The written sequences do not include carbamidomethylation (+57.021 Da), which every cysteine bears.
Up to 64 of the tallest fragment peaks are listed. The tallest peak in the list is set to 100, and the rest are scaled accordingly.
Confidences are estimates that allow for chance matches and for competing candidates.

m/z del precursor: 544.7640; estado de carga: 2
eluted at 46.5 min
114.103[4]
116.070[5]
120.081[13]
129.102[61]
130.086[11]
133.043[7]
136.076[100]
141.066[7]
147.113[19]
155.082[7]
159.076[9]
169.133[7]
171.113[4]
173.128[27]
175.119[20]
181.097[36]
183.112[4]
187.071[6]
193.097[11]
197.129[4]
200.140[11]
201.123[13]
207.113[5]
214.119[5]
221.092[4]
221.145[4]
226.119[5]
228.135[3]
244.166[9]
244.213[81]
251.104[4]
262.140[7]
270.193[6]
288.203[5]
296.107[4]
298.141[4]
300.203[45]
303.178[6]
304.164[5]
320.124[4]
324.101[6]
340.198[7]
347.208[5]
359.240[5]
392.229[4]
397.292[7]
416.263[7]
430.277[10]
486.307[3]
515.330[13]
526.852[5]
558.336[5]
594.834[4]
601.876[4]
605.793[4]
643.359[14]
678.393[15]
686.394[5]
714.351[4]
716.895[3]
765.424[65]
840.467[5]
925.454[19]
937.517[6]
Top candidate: YCSYVQIR - near certain
Monoisotopic mass: 1087.5121 Da
Precursor mass error: +1.3 ppm
Matched intensity: 33%
Bond coverage: 7 of 7
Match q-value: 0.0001
Residues whose order the peaks leave open: none
Ions assigned: C(cam) immonium (133.04) | Y immonium (136.08) | y1 (175.12) | y2-H2O (270.19) | y2 (288.20) | a2 (296.11) | b2 (324.10) | y3 (416.26) | y4 (515.33) | y5 (678.39) | y6 (765.42) | y7 (925.45)

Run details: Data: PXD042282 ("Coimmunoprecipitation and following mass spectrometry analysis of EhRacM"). Biological source: Entamoeba histolytica HM-1:IMSS. Sample conditions: strain: HM-1:IMSS; material: trophozoites; genotype: HA-EhRacM overexpression; treatment: DSP crosslinking; medium: BIS medium; extract: anti-HA co-immunoprecipitation eluate. Digested with trypsin. Mass spectrometer: Orbitrap Fusion Lumos.